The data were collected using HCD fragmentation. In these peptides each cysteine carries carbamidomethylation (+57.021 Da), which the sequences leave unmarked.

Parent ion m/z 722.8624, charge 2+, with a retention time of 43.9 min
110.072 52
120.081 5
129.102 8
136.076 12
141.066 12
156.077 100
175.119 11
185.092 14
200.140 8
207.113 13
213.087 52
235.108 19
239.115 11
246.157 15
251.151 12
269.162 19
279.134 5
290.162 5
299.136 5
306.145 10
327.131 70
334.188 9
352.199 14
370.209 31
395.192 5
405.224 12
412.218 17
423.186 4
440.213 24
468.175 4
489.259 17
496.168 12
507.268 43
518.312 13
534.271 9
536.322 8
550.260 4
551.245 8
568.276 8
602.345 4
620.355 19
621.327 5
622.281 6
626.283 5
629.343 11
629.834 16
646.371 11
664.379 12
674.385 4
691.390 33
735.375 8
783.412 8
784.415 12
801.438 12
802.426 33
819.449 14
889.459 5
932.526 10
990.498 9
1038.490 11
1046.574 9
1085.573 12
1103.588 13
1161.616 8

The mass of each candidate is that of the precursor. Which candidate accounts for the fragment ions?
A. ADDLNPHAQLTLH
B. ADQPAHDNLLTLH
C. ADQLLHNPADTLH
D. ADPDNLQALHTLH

D, sequence ADPDNLQALHTLH.

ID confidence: almost certain
Fragment ions: 156.08 = y1, 269.16 = y2, 370.21 = y3, 507.27 = y4, 620.36 = y5, 691.39 = y6, 819.45 = y7, 932.53 = y8, 1046.57 = y9, 1161.62 = y10, 629.83 = y11 2+, 626.28 = b6, 251.15 = y2-H2O, 352.20 = y3-H2O, 489.26 = y4-H2O, 602.35 = y5-H2O, 801.44 = y7-H2O, 802.43 = y7-NH3, 621.33 = y11-NH3 2+, 496.17 = b5-NH3, 185.09 = internal-DP-CO, 213.09 = internal-DP, 239.12 = internal-HT, 327.13 = internal-PDN, 440.21 = internal-PDNL, 568.28 = internal-PDNLQ, 110.07 = immonium H